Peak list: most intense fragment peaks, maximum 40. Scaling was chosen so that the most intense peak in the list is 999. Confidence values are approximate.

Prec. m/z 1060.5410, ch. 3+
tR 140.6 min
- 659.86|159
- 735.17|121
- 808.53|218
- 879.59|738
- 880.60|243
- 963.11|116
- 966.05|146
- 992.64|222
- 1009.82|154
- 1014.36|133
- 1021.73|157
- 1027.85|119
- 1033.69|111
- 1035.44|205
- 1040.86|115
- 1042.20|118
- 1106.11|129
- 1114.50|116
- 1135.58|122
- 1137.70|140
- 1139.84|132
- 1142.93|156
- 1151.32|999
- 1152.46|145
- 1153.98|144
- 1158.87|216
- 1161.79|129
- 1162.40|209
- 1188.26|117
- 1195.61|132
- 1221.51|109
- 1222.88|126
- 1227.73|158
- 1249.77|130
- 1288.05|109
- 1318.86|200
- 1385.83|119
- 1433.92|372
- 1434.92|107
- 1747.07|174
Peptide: [TMT6plex]-IIESYEGNSYTFIDPTQLPYNEK[TMT6plex]
Estimated confidence: fairly confident, 90%
Mods: a TMT 6/10/11-plex tag on the N-terminus and a TMT 6/10/11-plex tag on K23 | Mass error: -3.3 ppm | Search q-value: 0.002 | Protein: Macrophage colony-stimulating factor 1 receptor (Csf1r, Q3U1Y3) | Location: 550-572 | Protein's organism: Mus musculus | Observed mass: 3178.601 Da
Annotated peaks: 735.17 (b11-H2O++); 808.53 (b12-H2O++); 879.59 (y5); 880.60 (y5 iso1); 992.64 (y6); 1014.36 (y15-H2O++); 1021.73 (b7 or b16-H2O++); 1135.58 (b8); 1151.32 (b18++); 1222.88 (b9); 1318.86 (y9); 1385.83 (b10); 1433.92 (y10); 1434.92 (y10 iso1); 1747.07 (b13)

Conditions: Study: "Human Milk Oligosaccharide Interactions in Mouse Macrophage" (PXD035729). Material from Mus musculus was analysed. The protease here was trypsin. Precursors were fragmented using CID. Fragments were measured at unit resolution, so match them within 0.5 m/z.